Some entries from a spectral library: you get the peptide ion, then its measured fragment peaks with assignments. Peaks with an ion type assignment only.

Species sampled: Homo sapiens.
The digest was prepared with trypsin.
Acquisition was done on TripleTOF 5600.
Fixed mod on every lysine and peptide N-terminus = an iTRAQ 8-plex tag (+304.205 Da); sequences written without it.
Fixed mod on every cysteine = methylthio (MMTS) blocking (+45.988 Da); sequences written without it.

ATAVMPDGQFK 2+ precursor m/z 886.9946
305.207	6 "cleaved tag"
348.251	3 "a1"
376.251	32 "b1"
451.313	10 "y1"
477.296	12 "b2"
530.309	8 "b3-H2O"
548.320	20 "b3"
598.379	6 "y2"
619.407	5 "a4"
647.399	31 "b4"
778.428	18 "b5"
783.459	10 "y4"
877.978	5 "precursor-H2O^2"
990.511	5 "b7"
995.545	18 "y6"
1225.661	3 "y8"
1397.717	5 "y10"
1772.975	100 "precursor"
Chance of being right: 99%

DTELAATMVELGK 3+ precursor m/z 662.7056
104.054	19 "immonium M"
420.231	15 "b1"
451.313	100 "y1"
508.331	100 "y2"
621.416	34 "y3"
622.333	12 "a3"
650.332	53 "b3"
660.379	24 "y10-NH3^2"
750.473	30 "y4"
763.420	45 "b4"
834.460	46 "b5"
988.541	70 "b7-H2O"
1006.527	36 "b7"
Chance of being right: 99%

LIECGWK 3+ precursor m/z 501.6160
159.093	55 "immonium W"
305.211	39 "cleaved tag"
390.301	17 "a1"
418.296	100 "b1"
451.321	96 "y1"
531.381	52 "b2"
637.406	11 "y2"
660.413	26 "b3"
809.421	7 "b4"
866.445	11 "b5"
Chance of being right: 99%

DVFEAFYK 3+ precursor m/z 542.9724
102.057	12 "immonium E"
136.076	51 "immonium Y"
420.238	90 "b1"
451.313	100 "y1"
519.318	48 "b2"
614.378	65 "y2"
666.384	42 "b3"
795.423	46 "b4"
866.462	30 "b5"
Chance of being right: 99%